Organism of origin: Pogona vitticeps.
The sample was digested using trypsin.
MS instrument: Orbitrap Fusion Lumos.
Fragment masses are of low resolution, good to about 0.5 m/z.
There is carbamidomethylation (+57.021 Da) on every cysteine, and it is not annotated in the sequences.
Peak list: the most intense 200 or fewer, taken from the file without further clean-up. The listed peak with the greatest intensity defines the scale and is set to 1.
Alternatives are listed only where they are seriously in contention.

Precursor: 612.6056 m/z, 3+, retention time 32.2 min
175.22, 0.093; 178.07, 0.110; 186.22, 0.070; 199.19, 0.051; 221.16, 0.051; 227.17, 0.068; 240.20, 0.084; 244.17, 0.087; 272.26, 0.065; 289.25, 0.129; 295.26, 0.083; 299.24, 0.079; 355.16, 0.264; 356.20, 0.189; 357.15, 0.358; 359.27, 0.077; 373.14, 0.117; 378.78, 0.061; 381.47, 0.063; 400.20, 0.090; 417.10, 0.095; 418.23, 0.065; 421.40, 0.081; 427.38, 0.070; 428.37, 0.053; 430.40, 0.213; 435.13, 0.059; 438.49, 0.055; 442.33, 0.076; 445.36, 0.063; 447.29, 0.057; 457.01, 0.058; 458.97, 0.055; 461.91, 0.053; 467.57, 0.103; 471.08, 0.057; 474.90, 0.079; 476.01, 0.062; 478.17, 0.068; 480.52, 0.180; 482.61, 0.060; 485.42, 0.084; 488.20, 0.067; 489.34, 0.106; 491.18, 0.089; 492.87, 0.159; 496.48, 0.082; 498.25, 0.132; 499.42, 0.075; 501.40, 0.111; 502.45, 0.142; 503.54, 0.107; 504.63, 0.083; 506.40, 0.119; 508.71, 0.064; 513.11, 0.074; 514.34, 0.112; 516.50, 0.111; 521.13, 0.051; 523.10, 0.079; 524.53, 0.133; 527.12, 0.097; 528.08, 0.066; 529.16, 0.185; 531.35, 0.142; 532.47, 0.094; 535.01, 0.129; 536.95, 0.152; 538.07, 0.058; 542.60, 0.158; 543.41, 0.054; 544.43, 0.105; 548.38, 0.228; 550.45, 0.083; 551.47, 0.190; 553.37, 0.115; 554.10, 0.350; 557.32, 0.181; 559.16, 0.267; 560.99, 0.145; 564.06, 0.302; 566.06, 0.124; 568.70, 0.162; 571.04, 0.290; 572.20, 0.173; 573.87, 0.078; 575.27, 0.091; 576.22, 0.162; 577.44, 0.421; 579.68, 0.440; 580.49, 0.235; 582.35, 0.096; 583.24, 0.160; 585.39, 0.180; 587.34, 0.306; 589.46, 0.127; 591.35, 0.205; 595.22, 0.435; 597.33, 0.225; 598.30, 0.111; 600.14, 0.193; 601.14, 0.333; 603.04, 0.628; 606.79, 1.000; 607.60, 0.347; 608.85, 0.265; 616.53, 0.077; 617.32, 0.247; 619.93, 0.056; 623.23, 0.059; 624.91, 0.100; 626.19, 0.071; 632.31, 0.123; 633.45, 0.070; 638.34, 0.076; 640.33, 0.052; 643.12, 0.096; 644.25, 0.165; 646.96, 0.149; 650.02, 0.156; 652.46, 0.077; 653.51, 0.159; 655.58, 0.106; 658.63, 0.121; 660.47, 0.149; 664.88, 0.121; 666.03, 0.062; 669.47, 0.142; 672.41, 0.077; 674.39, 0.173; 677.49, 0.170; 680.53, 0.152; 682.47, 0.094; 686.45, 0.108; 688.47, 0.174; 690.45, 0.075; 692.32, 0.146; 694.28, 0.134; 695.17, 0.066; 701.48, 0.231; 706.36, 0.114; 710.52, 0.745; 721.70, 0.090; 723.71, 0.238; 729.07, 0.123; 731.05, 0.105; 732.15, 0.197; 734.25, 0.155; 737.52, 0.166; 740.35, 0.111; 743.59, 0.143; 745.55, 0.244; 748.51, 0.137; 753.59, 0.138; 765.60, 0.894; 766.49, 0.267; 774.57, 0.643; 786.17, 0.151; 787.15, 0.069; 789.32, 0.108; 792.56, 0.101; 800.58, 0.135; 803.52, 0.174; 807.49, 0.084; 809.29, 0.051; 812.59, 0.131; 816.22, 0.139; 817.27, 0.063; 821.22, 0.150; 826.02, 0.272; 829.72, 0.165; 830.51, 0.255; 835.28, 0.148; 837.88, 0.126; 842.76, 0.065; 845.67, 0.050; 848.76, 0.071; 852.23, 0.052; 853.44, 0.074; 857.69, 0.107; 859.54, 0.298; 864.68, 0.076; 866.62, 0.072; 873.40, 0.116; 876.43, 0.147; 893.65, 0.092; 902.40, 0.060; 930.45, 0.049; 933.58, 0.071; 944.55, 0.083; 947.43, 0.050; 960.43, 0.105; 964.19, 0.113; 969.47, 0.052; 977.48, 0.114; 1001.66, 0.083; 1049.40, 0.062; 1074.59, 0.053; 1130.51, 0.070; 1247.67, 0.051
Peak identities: 175.22 y1 +R, 359.27 y3 +AI, 617.32 y5 +EE, 745.55 y6 +K, 1001.66 y8 +QQ, 501.40 y8^2, 566.06 y9^2 +E, 710.52 y11^2 +CE, 774.57 y12^2 +Q, 289.25 b2 +CQ, 577.44 b4 +QC, 706.36 b5 +E, 835.28 b6 +E, 606.79 prec-18^3
Putative peptide: CQQCEEQQKEEAIR
Certainty: 99%
Monoisotopic mass: 1834.7938 Da; Error: +0.6 ppm; Bond coverage: 9 of 13; Taxon: Pogona vitticeps; Neutral mass: 1834.795 Da; Order not shown by the fragments: C1-Q2, A12-I13